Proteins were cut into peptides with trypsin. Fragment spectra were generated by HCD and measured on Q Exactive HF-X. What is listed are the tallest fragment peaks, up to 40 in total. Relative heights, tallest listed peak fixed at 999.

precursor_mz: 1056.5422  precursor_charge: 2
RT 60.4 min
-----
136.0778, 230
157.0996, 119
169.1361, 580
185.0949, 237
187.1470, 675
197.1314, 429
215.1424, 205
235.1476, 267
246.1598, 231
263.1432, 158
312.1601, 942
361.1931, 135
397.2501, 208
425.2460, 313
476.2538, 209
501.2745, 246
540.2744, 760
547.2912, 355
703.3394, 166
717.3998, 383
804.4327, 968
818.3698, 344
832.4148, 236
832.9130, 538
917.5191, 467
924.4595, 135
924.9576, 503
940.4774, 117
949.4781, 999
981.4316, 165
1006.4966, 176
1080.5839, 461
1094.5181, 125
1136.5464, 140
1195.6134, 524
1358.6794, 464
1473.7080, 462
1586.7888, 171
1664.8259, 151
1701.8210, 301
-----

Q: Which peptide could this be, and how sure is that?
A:
1) TIPVDLDYDYISGLATEAR, 0.99

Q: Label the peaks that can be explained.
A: 136.0778 is immonium Y, 187.1470 is a2, 197.1314 is b2-H2O, 215.1424 is b2, 246.1598 is y2, 312.1601 is int. PVD, 425.2460 is int. IPVD, 476.2538 is y4, 540.2744 is int. PVDLD, 547.2912 is y5, 703.3394 is int. PVDLDY, 717.3998 is y7, 804.4327 is y8, 917.5191 is y9, 940.4774 is y17-H2O++, 949.4781 is y17++, 1080.5839 is y10, 1195.6134 is y11, 1358.6794 is y12, 1473.7080 is y13, 1586.7888 is y14, 1701.8210 is y15

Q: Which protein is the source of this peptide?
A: tRNA uridine 5-carboxymethylaminomethyl modification enzyme MnmG (trmF, A0A1D2KGJ1, Brochothrix thermosphacta), residues 569 to 587.